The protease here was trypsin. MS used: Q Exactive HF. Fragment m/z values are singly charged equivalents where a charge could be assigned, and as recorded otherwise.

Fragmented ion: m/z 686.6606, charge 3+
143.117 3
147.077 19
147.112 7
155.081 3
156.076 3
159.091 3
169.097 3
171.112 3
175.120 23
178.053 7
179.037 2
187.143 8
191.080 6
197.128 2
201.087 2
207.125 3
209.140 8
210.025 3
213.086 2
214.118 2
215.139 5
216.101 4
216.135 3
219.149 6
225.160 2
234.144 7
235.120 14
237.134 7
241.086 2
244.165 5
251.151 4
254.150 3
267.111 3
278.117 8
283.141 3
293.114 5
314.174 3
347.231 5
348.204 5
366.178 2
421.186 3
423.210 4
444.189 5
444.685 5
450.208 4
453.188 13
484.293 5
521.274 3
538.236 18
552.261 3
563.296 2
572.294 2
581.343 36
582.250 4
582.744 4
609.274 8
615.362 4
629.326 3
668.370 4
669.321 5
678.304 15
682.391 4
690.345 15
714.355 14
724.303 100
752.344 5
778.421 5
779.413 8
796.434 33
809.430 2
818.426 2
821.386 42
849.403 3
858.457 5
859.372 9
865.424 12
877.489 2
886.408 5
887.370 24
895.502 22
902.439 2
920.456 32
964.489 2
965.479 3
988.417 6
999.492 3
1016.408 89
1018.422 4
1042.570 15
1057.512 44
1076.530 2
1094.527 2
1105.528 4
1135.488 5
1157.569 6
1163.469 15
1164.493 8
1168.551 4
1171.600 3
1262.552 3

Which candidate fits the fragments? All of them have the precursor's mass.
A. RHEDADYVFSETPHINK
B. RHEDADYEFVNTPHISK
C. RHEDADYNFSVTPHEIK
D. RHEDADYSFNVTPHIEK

Answer: B (RHEDADYEFVNTPHISK). Ion types: b and y; matched: 8 for A, 20 for B, 8 for C and 8 for D.

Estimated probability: 99%
Fragment assignments: y1 at 147.112 | internal PH-28 at 207.125 | internal VN at 214.118 | y2-18 at 216.135 | y2 at 234.144 | internal PH at 235.120 | internal HI at 251.151 | internal HE at 267.111 | internal YE at 293.114 | y3 at 347.231 | internal PHI at 348.204 | b3 at 423.210 | b7^2 at 444.189 | internal NTPH at 450.208 | y4 at 484.293 | b4 at 538.236 | y5 at 581.343 | b9^2 at 582.250 | b5 at 609.274 | y6 at 682.391 | b6 at 724.303 | y7-18 at 778.421 | y7-17 at 779.413 | y7 at 796.434 | a7 at 859.372 | y8-18 at 877.489 | b7 at 887.370 | y8 at 895.502 | a8 at 988.417 | b8 at 1016.408 | y9 at 1042.570 | a9 at 1135.488 | b9 at 1163.469 | y10 at 1171.600 | b10 at 1262.552